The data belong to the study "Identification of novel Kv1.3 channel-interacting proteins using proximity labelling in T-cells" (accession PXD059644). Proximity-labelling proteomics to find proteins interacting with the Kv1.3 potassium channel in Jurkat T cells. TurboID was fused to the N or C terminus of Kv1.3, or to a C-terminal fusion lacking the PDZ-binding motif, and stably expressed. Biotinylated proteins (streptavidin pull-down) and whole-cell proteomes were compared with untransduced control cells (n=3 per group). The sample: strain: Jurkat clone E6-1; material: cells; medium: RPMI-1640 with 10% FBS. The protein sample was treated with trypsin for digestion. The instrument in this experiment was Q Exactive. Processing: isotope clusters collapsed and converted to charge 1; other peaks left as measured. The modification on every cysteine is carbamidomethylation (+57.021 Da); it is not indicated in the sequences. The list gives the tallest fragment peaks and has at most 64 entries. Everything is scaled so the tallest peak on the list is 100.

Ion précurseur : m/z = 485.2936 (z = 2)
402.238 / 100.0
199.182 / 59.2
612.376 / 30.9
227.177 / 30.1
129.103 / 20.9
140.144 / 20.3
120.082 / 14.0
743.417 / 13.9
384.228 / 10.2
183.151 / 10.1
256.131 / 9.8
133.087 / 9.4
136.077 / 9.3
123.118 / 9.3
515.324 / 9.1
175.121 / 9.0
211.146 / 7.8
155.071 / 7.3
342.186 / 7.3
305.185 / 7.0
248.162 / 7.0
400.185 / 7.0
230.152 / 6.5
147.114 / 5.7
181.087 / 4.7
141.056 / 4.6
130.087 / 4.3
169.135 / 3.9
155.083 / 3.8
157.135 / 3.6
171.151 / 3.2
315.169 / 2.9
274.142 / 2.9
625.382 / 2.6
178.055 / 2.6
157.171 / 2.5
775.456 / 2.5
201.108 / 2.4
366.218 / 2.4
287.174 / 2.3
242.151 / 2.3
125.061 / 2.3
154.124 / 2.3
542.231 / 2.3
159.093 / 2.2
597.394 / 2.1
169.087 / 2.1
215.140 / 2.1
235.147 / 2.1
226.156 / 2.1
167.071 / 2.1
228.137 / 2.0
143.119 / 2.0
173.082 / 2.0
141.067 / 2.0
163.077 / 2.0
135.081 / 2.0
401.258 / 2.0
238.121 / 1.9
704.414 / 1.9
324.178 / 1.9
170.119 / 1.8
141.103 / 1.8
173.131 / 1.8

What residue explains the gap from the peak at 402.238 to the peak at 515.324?
The distance between the peaks is 113.086, which fits the residue mass of leucine or isoleucine (L/I), 113.084.

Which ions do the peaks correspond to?
147.11 (y1) | 248.16 (y2) | 305.19 (y3) | 402.24 (y4) | 515.32 (y5) | 612.38 (y6) | 743.42 (y7) | 227.18 (b2) | 129.10 (y1-18) | 130.09 (y1-17) | 230.15 (y2-18) | 287.17 (y3-18) | 384.23 (y4-18) | 199.18 (a2) | 155.08 (int(PG)) | 183.15 (int(PL-28)) | 211.15 (int(PL)) | 238.12 (int(PGT-18)) | 256.13 (int(PGT)) | 342.19 (int(LMP))

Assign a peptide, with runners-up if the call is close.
{"LLMPLPGTK": "near certain, 99%"}

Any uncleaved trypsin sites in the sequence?
None were missed.

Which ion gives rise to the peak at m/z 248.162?
Peak at m/z 248.162, assigned y2: the last 2 residues (TK), charge 1+.